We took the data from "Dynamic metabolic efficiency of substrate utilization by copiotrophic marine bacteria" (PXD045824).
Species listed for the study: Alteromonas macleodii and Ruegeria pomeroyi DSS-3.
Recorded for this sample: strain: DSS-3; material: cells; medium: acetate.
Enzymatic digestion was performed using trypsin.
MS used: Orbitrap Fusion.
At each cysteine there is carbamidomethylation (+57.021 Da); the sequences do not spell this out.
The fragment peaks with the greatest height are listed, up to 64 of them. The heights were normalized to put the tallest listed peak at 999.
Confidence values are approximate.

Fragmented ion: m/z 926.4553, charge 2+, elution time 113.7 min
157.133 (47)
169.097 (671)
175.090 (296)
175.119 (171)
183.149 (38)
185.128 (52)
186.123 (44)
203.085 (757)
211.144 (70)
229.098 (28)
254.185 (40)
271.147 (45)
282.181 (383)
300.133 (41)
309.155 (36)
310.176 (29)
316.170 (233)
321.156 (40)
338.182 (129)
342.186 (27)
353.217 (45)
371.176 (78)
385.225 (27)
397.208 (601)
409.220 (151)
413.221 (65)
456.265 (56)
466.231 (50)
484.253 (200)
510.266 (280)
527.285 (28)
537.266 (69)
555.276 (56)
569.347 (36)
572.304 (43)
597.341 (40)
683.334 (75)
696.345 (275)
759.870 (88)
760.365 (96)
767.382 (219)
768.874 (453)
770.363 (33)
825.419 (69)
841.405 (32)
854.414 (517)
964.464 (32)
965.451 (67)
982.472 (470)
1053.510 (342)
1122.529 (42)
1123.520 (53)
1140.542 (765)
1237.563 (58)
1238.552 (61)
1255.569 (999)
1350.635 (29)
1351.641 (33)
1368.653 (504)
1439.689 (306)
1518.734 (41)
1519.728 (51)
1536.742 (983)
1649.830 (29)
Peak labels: 175.12 -> y1, 338.18 -> y2, 409.22 -> y3, 510.27 -> y4, 696.35 -> y5, 767.38 -> y6, 854.41 -> y7, 982.47 -> y8, 1053.51 -> y9, 1140.54 -> y10, 1255.57 -> y11, 1368.65 -> y12, 1439.69 -> y13, 1536.74 -> y14, 768.87 -> y14^2, 1649.83 -> y15, 825.42 -> y15^2, 203.09 -> b2, 316.17 -> b3, 413.22 -> b4, 484.25 -> b5, 597.34 -> b6, 321.16 -> y2-17, 964.46 -> y8-18, 965.45 -> y8-17, 1122.53 -> y10-18, 1123.52 -> y10-17, 1237.56 -> y11-18, 1238.55 -> y11-17, 1350.64 -> y12-18, 1518.73 -> y14-18, 1519.73 -> y14-17, 759.87 -> y14-18^2, 760.37 -> y14-17^2, 175.09 -> a2, 385.23 -> a4, 456.27 -> a5, 569.35 -> a6, 157.13 -> int AL-28, 169.10 -> int PA, 183.15 -> int LP-28, 185.13 -> int AL, 211.14 -> int LP, 282.18 -> int ALP, 353.22 -> int ALPA, 397.21 -> int PALD, 555.28 -> int PALDSA, 1351.64 -> y12-18+i
Call: MALPALDSAQSAWTAYR
Probability correct: 99%
PTMs: none; Cleavages seen: 15 of 16; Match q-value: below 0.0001; Order taken from the database: M1-A2